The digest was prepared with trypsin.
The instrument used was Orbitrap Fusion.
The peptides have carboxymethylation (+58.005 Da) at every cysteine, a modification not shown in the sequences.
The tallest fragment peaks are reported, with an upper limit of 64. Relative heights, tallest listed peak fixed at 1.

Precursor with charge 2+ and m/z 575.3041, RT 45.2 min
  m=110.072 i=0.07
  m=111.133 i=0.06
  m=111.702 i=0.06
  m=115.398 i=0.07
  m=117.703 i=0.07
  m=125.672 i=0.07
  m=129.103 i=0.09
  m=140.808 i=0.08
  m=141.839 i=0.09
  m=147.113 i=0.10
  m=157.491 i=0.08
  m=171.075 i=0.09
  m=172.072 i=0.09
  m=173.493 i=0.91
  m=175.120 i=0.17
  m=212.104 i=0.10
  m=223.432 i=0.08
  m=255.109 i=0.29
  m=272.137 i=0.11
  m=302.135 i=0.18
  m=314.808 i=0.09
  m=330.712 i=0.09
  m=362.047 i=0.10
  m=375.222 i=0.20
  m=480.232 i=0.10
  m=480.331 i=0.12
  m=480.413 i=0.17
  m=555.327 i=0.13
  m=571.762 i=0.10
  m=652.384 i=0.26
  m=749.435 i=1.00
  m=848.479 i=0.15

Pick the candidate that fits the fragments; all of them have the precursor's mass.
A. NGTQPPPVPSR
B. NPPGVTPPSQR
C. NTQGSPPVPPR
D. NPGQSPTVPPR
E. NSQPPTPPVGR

A

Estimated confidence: 99%
Fragment annotation: 172.072 -> b2 | 175.120 -> y1 | 255.109 -> b3-H2O | 375.222 -> y7^2 | 555.327 -> y5 | 652.384 -> y6 | 749.435 -> y7